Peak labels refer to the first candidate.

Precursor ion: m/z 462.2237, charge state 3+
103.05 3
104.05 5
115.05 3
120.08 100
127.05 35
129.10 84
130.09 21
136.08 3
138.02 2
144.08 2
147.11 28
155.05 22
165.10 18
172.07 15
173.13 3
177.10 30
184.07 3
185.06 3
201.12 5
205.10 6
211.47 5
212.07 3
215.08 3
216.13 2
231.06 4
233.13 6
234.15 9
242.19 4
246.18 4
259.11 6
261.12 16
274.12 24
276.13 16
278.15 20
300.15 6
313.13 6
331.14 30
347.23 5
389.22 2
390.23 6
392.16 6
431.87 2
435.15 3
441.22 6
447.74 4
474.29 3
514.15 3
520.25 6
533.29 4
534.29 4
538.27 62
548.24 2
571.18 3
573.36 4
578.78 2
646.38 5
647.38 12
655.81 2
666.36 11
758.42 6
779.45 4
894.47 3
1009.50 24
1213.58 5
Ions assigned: Imm-M at 104.05; Imm-F at 120.08; y1-H2O at 129.10; y1-NH3 at 130.09; Imm-Y at 136.08; a2 at 144.08; y1 at 147.11; b2-NH3 at 155.05; b2 at 172.07; int(GF-CO) at 177.10; int(GF) at 205.10; b3-NH3 at 212.07; int(DD) at 231.06; int(PY-CO) at 233.13; int(LK) at 242.19; int(PY) at 261.12; y2 at 278.15; int(KPY) at 389.22; y6++ at 390.23; int(PYM) at 392.16; int(GFDD) at 435.15; y3 at 441.22; y7++ at 447.74; y4 at 538.27; y9++ at 578.78; y5 at 666.36; y6 at 779.45; y8 at 1009.50
Assignment: GNGFDDLKPYMK
Posterior probability: 99%
Molecular formula: C62H93N15O19S
Error: -0.0 ppm
Intensity explained: 66%
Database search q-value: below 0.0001
Protein match: UDP-N-acetylmuramoylalanine--D-glutamate ligase (murD, Q03522)
Protein positions: 360-371
Neutral mass: 1383.649 Da

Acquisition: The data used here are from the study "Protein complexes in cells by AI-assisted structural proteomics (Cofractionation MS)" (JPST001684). Organism of origin: Bacillus subtilis subsp. subtilis str. 168. Sample details: strain: 168. Proteolytic enzyme: trypsin. Spectra from Q Exactive.